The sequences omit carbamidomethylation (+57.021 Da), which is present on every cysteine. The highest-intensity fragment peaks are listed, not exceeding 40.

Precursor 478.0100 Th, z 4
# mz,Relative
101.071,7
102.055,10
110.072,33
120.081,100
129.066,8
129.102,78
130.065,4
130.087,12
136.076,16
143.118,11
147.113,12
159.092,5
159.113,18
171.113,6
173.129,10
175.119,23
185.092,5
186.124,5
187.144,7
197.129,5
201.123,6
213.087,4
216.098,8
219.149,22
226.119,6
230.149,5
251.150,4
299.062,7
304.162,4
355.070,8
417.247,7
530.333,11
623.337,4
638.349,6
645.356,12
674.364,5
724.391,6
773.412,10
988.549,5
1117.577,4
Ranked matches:
#1 FVTNTTKESKQDLLER | 90%
Modified residues: none
Elemental formula: C82H137N23O29
Matched intensity: 49%
Stretches of unproven order: F1-N4, S9-K10
Peak annotations:
120.081	Imm-F
175.119	y(1)
219.149	a(2)
645.356	y(5)
530.333	y(4)
102.055	Imm-E
773.412	y(6)
173.129	int(VT-CO)
216.098	int(TN)
417.247	y(3)
101.071	Imm-Q
201.123	int(VT)
724.391	y(12) 2+
230.149	int(TK)
988.549	y(8)
1117.577	y(9)
623.337	y(10) 2+
304.162	y(2)

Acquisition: Derived from Homo sapiens. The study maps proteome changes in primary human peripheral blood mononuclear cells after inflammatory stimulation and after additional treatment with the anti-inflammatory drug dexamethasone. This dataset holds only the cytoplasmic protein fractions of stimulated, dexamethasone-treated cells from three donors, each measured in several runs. Experimental condition: material: peripheral blood mononuclear cells; treatment: inflammatory stimulation plus dexamethasone; extract: cytoplasmic proteins. Protease for the digest: trypsin. Fragmentation was carried out by HCD.